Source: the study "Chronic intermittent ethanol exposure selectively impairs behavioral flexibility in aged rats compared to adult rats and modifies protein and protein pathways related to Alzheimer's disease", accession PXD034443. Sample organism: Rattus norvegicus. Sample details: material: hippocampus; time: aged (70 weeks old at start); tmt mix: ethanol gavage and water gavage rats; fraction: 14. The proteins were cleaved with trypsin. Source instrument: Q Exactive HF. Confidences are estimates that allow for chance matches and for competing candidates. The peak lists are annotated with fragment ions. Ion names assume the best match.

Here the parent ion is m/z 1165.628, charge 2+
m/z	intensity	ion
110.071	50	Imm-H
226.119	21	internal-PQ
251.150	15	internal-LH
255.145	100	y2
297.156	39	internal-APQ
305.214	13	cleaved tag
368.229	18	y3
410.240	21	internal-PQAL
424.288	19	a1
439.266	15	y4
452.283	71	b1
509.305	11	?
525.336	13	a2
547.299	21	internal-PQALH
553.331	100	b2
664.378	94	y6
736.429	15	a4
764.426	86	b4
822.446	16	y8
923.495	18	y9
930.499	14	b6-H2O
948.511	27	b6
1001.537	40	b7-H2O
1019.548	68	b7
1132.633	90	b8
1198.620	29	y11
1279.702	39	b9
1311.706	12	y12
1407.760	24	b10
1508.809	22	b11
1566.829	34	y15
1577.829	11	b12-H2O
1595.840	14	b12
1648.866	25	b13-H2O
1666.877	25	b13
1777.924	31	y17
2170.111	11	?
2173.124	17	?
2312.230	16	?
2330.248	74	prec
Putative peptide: [TMTpro]-FTPNPSAIFQTSAPQALHV (confidence 0.99)
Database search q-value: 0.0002; Source protein: MAP6 domain containing 1 (Map6d1, A0ABK0L8G5); Residues: 173-191; Neutral mass: 2329.241 Da; Stretches of unproven order: P3-N4, P5-S6, P14-Q15, H18-V19